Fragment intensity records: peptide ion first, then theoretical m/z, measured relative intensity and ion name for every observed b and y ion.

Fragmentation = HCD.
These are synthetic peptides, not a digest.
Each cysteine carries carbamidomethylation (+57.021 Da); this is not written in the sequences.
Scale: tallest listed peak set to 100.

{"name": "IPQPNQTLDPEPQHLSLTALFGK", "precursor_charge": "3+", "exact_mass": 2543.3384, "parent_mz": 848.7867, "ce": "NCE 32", "peak_list": {"656.375": [100, "y12++"],"1007.516": [85, "b9"],"769.422": [80, "y14++"],"351.203": [45, "y3"],"204.134": [44, "y2"],"836.488": [39, "y8"],"1103.579": [31, "y20++"],"543.819": [30, "y10++"],"949.572": [29, "y9"],"1086.631": [25, "y10"],"1104.568": [22, "b10"],"1311.742": [21, "y12"],"1233.611": [19, "b11"],"211.144": [18, "b2"],"339.203": [16, "b3"],"1537.837": [15, "y14"],"147.113": [14, "y1"],"464.287": [13, "y4"],"636.372": [12, "y6"],"535.324": [11, "y5"],"798.394": [11, "b14++"],"678.357": [9, "b6"],"892.489": [8, "b8"],"749.456": [7, "y7"],"854.936": [7, "b15++"],"934.002": [7, "y17++"],"826.936": [6, "y15++"],"550.298": [5, "b5"],"898.452": [5, "b16++"],"1041.037": [5, "b19++"],"1005.518": [4, "b18++"],"1055.052": [4, "y19++"],"1652.864": [4, "y15"],"954.994": [3, "b17++"],"1214.689": [3, "y11"],"1458.722": [3, "b13"],"436.255": [2, "b4"],"720.896": [2, "y13++"],"998.031": [2, "y18++"],"1097.579": [2, "b20++"],"1167.608": [2, "y21++"],"607.848": [1, "y11++"],"1199.624": [1, "b22++"]}}

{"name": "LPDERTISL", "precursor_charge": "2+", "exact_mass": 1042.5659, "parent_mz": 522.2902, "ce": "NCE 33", "peak_list": {"465.748": [100, "y8++"],"833.436": [72, "y7"],"930.489": [35, "y8"],"718.409": [32, "y6"],"132.102": [20, "y1"],"219.134": [18, "y2"],"712.362": [12, "b6"],"456.743": [8, "b8++"],"211.144": [7, "b2"],"356.685": [7, "b6++"],"589.367": [5, "y5"],"912.479": [4, "b8"]}}

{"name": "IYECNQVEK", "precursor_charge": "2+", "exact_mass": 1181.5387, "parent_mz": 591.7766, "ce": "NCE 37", "peak_list": {"906.399": [100, "y7"],"777.356": [74, "y6"],"1069.462": [56, "y8"],"277.155": [26, "b2"],"617.325": [25, "y5"],"147.113": [24, "y1"],"375.224": [24, "y3"],"907.398": [19, "b7"],"276.155": [18, "y2"],"503.282": [13, "y4"],"406.197": [3, "b3"]}}

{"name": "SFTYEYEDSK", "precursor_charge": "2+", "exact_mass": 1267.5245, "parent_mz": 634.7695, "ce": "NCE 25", "peak_list": {"1034.431": [100, "y8"],"933.384": [56, "y7"],"235.108": [55, "b2"],"770.320": [45, "y6"],"641.278": [31, "y5"],"336.155": [25, "b3"],"234.145": [15, "y2"],"517.719": [13, "y8++"],"349.172": [8, "y3"],"478.214": [8, "y4"],"467.195": [4, "y7++"],"591.253": [3, "y9++"],"147.113": [2, "y1"],"499.219": [2, "b4"],"628.261": [2, "b5"]}}

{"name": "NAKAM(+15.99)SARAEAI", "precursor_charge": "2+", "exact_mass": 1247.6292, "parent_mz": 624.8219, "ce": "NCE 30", "peak_list": {"532.282": [100, "y10++"],"935.461": [82, "y9"],"559.275": [46, "b11++"],"523.756": [43, "b10++"],"864.424": [35, "y8"],"567.800": [23, "y11++"],"717.389": [23, "y7"],"385.219": [22, "b4"],"186.087": [20, "b2"],"1063.556": [15, "y10"],"314.182": [13, "b3"],"203.139": [8, "y2"],"423.716": [6, "b8++"],"630.357": [5, "y6"]}}